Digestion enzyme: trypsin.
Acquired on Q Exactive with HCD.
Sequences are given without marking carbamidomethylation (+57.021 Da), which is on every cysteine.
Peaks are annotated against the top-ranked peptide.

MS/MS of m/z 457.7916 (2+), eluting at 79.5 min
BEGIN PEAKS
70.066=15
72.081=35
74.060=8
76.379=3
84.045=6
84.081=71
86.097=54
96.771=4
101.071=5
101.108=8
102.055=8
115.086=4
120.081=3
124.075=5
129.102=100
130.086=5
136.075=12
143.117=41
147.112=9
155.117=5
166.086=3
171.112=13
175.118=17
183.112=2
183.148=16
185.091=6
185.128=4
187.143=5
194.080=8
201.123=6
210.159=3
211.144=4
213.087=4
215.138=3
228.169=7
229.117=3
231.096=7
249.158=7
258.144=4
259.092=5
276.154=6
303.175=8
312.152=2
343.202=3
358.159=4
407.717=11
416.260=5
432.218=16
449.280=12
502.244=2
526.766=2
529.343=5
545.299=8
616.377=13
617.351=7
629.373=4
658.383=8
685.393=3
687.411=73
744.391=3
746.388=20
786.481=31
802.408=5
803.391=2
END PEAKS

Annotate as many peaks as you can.
175.118 y1 +R, 303.175 y2 +Q, 416.260 y3 +L, 529.343 y4 +L, 616.377 y5 +S, 687.411 y6 +A, 786.481 y7 +V, 228.169 b2 +KV, 210.159 b2-H2O, 211.144 b2-NH3, 101.108 a1, 449.280 parent-NH3(2+), 258.144 internal VAS, 72.081 imm. V, 84.045 imm. Q-NH3, 84.081 imm. K-NH3, 86.097 imm. L/I, 101.071 imm. Q

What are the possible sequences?
KVASLLQR - almost certain

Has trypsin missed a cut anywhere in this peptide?
The count is 1, after K1.

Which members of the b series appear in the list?
b2.

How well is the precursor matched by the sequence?
Calculated m/z 457.7927 implies an error of -2.5 ppm.

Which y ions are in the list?
y1, y2, y3, y4, y5, y6 and y7.